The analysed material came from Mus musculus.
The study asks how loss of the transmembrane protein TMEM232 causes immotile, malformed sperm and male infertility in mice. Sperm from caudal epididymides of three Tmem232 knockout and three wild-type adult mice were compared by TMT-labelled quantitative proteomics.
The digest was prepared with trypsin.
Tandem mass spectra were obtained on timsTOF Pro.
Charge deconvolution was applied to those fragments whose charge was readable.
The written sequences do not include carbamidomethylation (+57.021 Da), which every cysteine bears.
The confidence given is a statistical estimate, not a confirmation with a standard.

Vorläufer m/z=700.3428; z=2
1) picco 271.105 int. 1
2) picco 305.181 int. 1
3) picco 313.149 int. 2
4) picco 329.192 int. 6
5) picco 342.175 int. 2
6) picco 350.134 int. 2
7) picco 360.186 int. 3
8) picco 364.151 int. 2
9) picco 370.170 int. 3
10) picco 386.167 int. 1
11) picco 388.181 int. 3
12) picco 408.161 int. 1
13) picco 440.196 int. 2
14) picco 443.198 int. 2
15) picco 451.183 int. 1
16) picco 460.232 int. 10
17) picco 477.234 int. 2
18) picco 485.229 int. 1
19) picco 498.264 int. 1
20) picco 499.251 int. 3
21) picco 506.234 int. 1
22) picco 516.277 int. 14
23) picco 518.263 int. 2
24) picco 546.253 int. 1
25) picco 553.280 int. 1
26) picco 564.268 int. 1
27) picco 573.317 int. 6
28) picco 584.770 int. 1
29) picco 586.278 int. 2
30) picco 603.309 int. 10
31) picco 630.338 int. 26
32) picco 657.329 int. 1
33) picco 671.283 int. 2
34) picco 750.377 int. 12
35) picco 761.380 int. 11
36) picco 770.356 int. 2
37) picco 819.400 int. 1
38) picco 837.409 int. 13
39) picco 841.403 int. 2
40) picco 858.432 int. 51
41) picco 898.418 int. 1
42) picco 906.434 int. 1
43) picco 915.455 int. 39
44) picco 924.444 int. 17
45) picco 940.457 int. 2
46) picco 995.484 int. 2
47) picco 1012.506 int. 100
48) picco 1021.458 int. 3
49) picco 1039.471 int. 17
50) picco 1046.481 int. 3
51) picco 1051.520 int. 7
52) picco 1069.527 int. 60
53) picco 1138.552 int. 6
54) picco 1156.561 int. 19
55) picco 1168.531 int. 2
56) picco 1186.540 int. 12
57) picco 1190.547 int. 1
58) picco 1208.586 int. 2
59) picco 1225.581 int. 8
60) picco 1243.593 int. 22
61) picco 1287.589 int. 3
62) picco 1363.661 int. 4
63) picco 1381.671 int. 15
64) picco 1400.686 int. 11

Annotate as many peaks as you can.
329.192 [y3 +GPR], 460.232 [y4 +M], 573.317 [y5 +L], 630.338 [y6 +G], 761.380 [y7 +M], 858.432 [y8 +P], 915.455 [y9 +G], 1012.506 [y10 +P], 1069.527 [y11 +G], 1156.561 [y12 +S], 1243.593 [y13 +S], 388.181 [b5], 485.229 [b6 +P], 770.356 [b9 +GPM], 940.457 [b11 +GL], 1225.581 [b14 +MGP], 841.403 [y8-NH3], 898.418 [y9-NH3], 995.484 [y10-NH3], 1138.552 [y12-H2O], 313.149 [b4-H2O], 370.170 [b5-H2O], 360.186 [a5], 440.196 [int(PGPMG)], 553.280 [int(PGPMGL)]

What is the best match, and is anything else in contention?
1. GVSSGPGPMGLMGPR, probability 0.99

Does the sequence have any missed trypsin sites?
Missed cleavages: none.